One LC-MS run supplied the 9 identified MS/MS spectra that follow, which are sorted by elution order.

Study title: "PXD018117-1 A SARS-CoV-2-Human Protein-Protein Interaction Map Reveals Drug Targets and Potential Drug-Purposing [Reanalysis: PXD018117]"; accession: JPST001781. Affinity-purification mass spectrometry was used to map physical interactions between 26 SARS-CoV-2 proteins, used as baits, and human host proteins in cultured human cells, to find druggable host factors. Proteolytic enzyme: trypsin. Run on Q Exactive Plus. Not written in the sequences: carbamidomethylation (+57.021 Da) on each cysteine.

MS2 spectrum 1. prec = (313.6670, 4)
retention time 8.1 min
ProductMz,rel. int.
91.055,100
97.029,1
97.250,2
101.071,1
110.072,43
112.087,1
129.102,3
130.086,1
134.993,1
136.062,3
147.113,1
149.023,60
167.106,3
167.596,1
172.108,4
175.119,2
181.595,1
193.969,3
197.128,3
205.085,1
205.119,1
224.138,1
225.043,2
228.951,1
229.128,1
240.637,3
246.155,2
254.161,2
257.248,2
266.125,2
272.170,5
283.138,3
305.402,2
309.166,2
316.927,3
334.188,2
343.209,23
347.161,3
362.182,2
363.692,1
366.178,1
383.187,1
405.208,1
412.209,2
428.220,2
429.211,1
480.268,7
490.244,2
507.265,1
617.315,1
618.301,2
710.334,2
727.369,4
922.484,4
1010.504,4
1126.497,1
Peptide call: QLHQQHHPRA, probability 0.99
Formula: C53H82N22O14
Peaks accounted for: imm H 110.072 | y3 343.209 | y4 480.268 | y3++ 172.108 | y8 1010.504 | y4++ 240.637 | b3-NH3 362.182 | y2 246.155 | b4-NH3 490.244 | y5++ 309.166 | b5-NH3 618.301 | a1 101.071 | b4 507.265 | y2-NH3 229.128 | b2-H2O 224.138 | b3-NH3++ 181.595 | imm R-NH3 112.087

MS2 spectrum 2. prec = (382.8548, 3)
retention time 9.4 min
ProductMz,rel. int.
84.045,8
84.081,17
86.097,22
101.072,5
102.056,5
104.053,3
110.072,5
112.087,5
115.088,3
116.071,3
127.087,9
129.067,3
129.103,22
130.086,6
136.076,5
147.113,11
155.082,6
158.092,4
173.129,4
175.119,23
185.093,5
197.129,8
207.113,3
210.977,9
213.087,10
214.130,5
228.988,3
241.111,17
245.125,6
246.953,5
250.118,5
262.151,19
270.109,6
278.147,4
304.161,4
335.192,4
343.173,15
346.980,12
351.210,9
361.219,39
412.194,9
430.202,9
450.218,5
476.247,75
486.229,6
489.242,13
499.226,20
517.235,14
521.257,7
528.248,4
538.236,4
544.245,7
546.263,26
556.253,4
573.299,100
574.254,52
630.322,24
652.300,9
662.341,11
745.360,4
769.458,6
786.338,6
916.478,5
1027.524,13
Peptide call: RGESSGPDVSR, probability 0.99
Formula: C44H75N17O19
Peaks accounted for: y5 573.299 | y4 476.247 | b6 574.254 | y3 361.219 | a6 546.263 | y6 630.322 | y1 175.119 | b5-H2O 499.226 | y2 262.151 | b3 343.173 | b5 517.235 | a5 489.242 | internal-PD 213.087 | b4 430.202 | internal-GP-CO 127.087 | b4-H2O 412.194 | imm E-H2O 84.045 | internal-GP 155.082 | b8 786.338 | y2-NH3 245.125 | internal-GPD 270.109 | imm E 102.056 | internal-PD-CO 185.093 | imm R-NH3 112.087 | b5-H2O++ 250.118 | b2 214.130 | b6-H2O 556.253 | y5-H2O++ 278.147 | y1-NH3 158.092

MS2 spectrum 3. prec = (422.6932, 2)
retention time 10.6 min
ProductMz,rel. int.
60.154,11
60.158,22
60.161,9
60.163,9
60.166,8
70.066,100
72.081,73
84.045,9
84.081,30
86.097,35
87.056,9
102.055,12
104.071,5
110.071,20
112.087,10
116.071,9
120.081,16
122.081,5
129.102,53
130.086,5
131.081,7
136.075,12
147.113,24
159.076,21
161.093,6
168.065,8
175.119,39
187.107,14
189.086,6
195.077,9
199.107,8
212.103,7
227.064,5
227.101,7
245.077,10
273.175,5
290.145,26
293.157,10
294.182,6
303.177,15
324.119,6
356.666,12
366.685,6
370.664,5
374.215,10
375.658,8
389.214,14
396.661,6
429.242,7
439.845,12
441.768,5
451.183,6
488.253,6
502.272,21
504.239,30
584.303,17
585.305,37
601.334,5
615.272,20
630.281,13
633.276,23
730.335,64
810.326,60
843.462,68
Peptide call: NPEDVDR, probability 0.99
Formula: C33H53N11O15
Peaks accounted for: imm P 70.066 | imm V 72.081 | y6 730.335 | y1 175.119 | y4 504.239 | y2 290.145 | y5-H2O 615.272 | y3 389.214 | imm E 102.055 | y6-H2O++ 356.666 | imm R-NH3 112.087 | a1 87.056 | b2-NH3 195.077 | imm E-H2O 84.045 | b2 212.103 | b3-NH3 324.119

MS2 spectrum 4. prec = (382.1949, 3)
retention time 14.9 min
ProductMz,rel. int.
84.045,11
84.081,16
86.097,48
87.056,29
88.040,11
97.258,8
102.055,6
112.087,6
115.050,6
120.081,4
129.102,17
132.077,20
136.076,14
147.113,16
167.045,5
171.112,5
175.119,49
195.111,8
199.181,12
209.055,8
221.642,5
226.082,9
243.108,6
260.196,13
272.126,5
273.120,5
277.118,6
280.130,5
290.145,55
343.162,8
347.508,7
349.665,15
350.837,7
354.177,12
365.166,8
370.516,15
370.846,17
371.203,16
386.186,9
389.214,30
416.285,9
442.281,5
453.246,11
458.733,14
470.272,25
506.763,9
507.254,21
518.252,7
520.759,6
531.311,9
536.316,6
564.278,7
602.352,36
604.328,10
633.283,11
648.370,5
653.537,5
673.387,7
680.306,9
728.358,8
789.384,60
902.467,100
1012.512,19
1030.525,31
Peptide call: NQLRDEVDR, probability 0.99
Formula: C45H77N17O18
Peaks accounted for: y7 902.467 | y6 789.384 | y2 290.145 | y1 175.119 | imm L/I 86.097 | y8 1030.525 | y3 389.214 | a1 87.056 | y8-NH3++ 507.254 | y8-H2O 1012.512 | y3-H2O 371.203 | imm D 88.040 | y5 633.283 | imm E-H2O 84.045 | b2-NH3 226.082 | y8-H2O++ 506.763 | y6-H2O++ 386.186 | y3++ 195.111 | y4 518.252 | imm E 102.055 | b2 243.108 | imm R-NH3 112.087 | y2-NH3 273.120

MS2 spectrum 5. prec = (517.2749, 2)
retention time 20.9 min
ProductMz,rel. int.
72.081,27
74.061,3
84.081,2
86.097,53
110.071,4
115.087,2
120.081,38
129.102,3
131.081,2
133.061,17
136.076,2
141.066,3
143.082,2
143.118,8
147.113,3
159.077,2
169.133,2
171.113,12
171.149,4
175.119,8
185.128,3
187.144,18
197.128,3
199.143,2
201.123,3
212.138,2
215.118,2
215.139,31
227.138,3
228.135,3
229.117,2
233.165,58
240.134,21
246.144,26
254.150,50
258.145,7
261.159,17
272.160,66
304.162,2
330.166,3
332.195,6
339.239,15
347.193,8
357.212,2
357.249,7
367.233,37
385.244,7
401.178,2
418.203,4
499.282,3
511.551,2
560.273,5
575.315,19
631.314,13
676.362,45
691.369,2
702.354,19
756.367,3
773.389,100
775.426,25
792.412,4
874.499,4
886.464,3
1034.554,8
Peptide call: FIAANVNER, probability 0.99
Formula: C45H72N14O14
Peaks accounted for: y7 773.389 | a2 233.165 | imm L/I 86.097 | imm F 120.081 | imm V 72.081 | y6 702.354 | b2 261.159 | y5 631.314 | y1 175.119 | b3 332.195 | y3 418.203 | y7-NH3 756.367 | y8 886.464 | internal-IA 185.128 | internal-AA 143.082 | y3-NH3 401.178 | internal-AA-CO 115.087 | y2 304.162

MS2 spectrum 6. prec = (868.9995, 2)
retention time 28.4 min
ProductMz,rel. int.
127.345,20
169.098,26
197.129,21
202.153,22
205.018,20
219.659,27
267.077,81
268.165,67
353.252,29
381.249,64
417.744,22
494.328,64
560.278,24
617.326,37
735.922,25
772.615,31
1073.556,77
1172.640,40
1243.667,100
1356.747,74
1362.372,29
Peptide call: APVILAVNKVDNVQEK, probability 0.90
Formula: C77H133N21O24
Peaks accounted for: y11 1243.667 | y9 1073.556 | y12 1356.747 | b3 268.165 | b4 381.249 | b5 494.328 | y10 1172.640 | y5 617.326 | a4 353.252 | b2 169.098 | internal-PV 197.129

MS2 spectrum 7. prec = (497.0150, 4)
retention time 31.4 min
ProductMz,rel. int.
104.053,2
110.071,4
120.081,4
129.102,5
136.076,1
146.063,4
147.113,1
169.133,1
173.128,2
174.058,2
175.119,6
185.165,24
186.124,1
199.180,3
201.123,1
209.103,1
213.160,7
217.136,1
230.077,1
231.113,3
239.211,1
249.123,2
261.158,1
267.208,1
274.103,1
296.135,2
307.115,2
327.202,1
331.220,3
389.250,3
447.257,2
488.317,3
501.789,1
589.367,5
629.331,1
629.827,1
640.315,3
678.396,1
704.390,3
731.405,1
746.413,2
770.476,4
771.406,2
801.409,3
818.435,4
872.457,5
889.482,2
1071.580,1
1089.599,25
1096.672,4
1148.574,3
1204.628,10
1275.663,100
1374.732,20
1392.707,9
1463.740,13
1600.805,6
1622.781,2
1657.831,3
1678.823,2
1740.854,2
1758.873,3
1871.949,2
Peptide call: ILTGHALMFEQDRLQGR, probability 0.99
Formula: C86H141N27O25S
Peaks accounted for: y12 1463.740 | y11 1392.707 | y13 1600.805 | y1 175.119 | imm F 120.081 | imm H 110.071 | y9 1148.574 | y10++ 640.315 | y14 1657.831 | a2 199.180 | y15 1758.873 | imm M 104.053 | y16 1871.949 | y15-H2O 1740.854

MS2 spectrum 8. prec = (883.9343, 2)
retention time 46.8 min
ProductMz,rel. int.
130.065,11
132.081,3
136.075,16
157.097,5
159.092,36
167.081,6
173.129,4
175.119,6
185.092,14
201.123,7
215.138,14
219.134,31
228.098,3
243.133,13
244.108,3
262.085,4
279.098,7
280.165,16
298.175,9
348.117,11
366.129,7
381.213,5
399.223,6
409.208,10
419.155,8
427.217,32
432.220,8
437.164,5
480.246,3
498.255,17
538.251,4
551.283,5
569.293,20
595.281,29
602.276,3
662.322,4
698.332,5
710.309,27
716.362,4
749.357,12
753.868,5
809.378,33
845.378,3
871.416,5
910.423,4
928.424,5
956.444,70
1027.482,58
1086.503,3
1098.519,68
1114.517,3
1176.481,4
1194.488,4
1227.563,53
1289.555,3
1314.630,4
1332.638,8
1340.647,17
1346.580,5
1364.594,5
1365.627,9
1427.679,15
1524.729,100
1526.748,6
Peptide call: IEPSLEAAFVDYGAER, probability 0.99
Formula: C79H119N19O27
Peaks accounted for: y14 1524.729 | y8 956.444 | y10 1098.519 | y9 1027.482 | y11 1227.563 | y7 809.378 | b4 427.217 | y5 595.281 | y6 710.309 | internal-PSLEAA 569.293 | y12 1340.647 | internal-PSLEA 498.255 | internal-PSL-H2O 280.165 | imm Y 136.075 | y13 1427.679 | a2 215.138 | internal-PS 185.092 | b2 243.133 | b4-H2O 409.208 | internal-PSL 298.175 | y4 432.220 | internal-DY 279.098 | internal-SL 201.123 | y1 175.119 | a4 399.223 | internal-PS-H2O 167.081 | y14-H2O++ 753.868 | internal-PS-CO 157.097 | internal-SL-CO 173.129

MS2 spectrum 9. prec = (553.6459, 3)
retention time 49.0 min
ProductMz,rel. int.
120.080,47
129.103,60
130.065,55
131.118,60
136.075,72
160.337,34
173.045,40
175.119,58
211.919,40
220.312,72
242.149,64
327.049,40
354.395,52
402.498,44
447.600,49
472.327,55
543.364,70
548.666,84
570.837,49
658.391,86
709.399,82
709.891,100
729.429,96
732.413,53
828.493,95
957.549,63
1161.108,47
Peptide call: IQNAFKEVADALALR, probability 0.99
Formula: C74H123N21O22
Peaks accounted for: y7 729.429 | y8 828.493 | y6 658.391 | y13++ 709.399 | y5 543.364 | b2 242.149 | y9 957.549 | y1 175.119 | y4 472.327 | imm F 120.080